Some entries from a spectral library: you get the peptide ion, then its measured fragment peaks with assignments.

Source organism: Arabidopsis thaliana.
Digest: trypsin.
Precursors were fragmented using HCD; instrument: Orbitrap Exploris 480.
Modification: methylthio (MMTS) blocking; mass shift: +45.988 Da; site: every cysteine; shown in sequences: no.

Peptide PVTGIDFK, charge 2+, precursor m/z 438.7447
-----
<p m="120.08" h="0.16"/> (imm. F)
<p m="125.07" h="0.02"/>
<p m="129.10" h="0.29"/> (y1-H2O)
<p m="130.09" h="0.15"/> (y1-NH3)
<p m="136.08" h="0.30"/>
<p m="147.11" h="0.31"/> (y1)
<p m="147.12" h="0.02"/>
<p m="159.08" h="0.04"/> (int TG)
<p m="166.06" h="0.03"/>
<p m="169.13" h="1.00"/> (a2)
<p m="173.13" h="0.07"/> (int VT-CO)
<p m="185.17" h="0.05"/>
<p m="197.13" h="0.25"/> (b2)
<p m="201.12" h="0.07"/> (int VT)
<p m="207.12" h="0.03"/>
<p m="209.10" h="0.02"/>
<p m="219.15" h="0.02"/>
<p m="227.28" h="0.03"/>
<p m="227.30" h="0.12"/>
<p m="235.11" h="0.02"/> (int DF-CO)
<p m="235.12" h="0.18"/>
<p m="261.12" h="0.02"/>
<p m="262.14" h="0.12"/>
<p m="263.10" h="0.03"/> (int DF)
<p m="270.15" h="0.02"/>
<p m="272.16" h="0.04"/> (int TGI)
<p m="276.17" h="0.05"/> (y2-H2O)
<p m="286.14" h="0.04"/> (int GID)
<p m="294.18" h="0.51"/> (y2)
<p m="298.18" h="0.06"/> (b3)
<p m="306.16" h="0.03"/>
<p m="351.24" h="0.02"/>
<p m="355.20" h="0.05"/> (b4)
<p m="369.18" h="0.03"/>
<p m="372.65" h="0.02"/>
<p m="375.18" h="0.02"/>
<p m="386.10" h="0.07"/>
<p m="387.19" h="0.17"/> (int TGID)
<p m="391.20" h="0.02"/> (y3-H2O)
<p m="394.17" h="0.02"/>
<p m="403.16" h="0.02"/>
<p m="409.21" h="0.31"/> (y3)
<p m="421.18" h="0.03"/>
<p m="455.15" h="0.05"/>
<p m="468.25" h="0.02"/>
<p m="486.26" h="0.02"/>
<p m="489.24" h="0.03"/>
<p m="506.26" h="0.04"/>
<p m="508.28" h="0.05"/>
<p m="516.25" h="0.02"/>
<p m="522.29" h="0.03"/> (y4)
<p m="534.26" h="0.04"/>
<p m="565.30" h="0.04"/> (b6-H2O)
<p m="579.32" h="0.12"/> (y5)
<p m="583.31" h="0.06"/> (b6)
<p m="604.41" h="0.03"/>
<p m="609.33" h="0.03"/>
<p m="618.22" h="0.02"/>
<p m="662.36" h="0.04"/>
<p m="663.37" h="0.05"/>
<p m="680.36" h="0.53"/> (y6)
<p m="761.42" h="0.04"/> (y7-H2O)
<p m="776.46" h="0.02"/>
<p m="779.43" h="0.25"/> (y7)
-----
Confidence in the match: very high, 99%

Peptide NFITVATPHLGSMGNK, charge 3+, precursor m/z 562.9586
-----
<p m="120.08" h="0.45"/> (imm. F)
<p m="129.10" h="0.27"/> (y1-H2O)
<p m="130.07" h="0.18"/>
<p m="130.09" h="0.12"/> (y1-NH3)
<p m="131.97" h="0.04"/>
<p m="145.10" h="0.04"/>
<p m="147.11" h="0.13"/> (y1)
<p m="171.11" h="0.05"/> (int VA)
<p m="173.13" h="0.32"/> (int TV-CO)
<p m="175.09" h="0.06"/>
<p m="182.05" h="0.05"/>
<p m="187.15" h="0.07"/> (int IT-CO)
<p m="189.05" h="0.11"/>
<p m="197.06" h="0.05"/>
<p m="197.13" h="0.08"/> (int IT-H2O)
<p m="201.12" h="0.20"/> (int TV)
<p m="215.14" h="0.14"/> (int IT)
<p m="217.05" h="0.04"/>
<p m="217.10" h="0.15"/>
<p m="226.12" h="0.04"/>
<p m="227.30" h="0.29"/>
<p m="233.17" h="0.08"/>
<p m="234.12" h="1.00"/> (a2)
<p m="262.12" h="0.30"/> (b2)
<p m="272.16" h="0.09"/> (int TVA)
<p m="296.20" h="0.09"/>
<p m="317.23" h="0.04"/>
<p m="364.08" h="0.04"/>
<p m="373.21" h="0.04"/> (int TVAT)
<p m="375.20" h="0.12"/> (b3)
<p m="422.21" h="0.08"/> (y8++)
<p m="423.13" h="0.05"/>
<p m="443.72" h="0.04"/>
<p m="470.74" h="0.26"/> (y9++)
<p m="493.63" h="0.06"/>
<p m="521.26" h="0.05"/> (y10++)
<p m="536.25" h="0.05"/> (y5)
<p m="547.77" h="0.04"/> (y11-H2O++)
<p m="548.28" h="0.07"/>
<p m="556.78" h="0.10"/> (y11++)
<p m="575.16" h="0.04"/>
<p m="576.15" h="0.06"/>
<p m="580.04" h="0.04"/>
<p m="593.27" h="0.16"/> (y6)
<p m="602.32" h="0.04"/>
<p m="605.29" h="0.04"/>
<p m="606.31" h="0.11"/> (y12++)
<p m="648.34" h="0.04"/>
<p m="656.84" h="0.10"/> (y13++)
<p m="691.18" h="0.09"/>
<p m="706.36" h="0.19"/> (y7)
<p m="710.81" h="0.04"/>
<p m="716.37" h="0.04"/>
<p m="760.22" h="0.04"/>
<p m="761.22" h="0.08"/>
<p m="762.22" h="0.08"/>
<p m="843.42" h="0.09"/> (y8)
<p m="909.25" h="0.05"/>
<p m="923.45" h="0.06"/> (y9-NH3)
<p m="940.47" h="0.44"/> (y9)
<p m="972.99" h="0.04"/>
<p m="1041.52" h="0.06"/> (y10)
<p m="1095.55" h="0.05"/>
<p m="1112.55" h="0.19"/> (y11)
-----
Confidence in the match: very high, 99%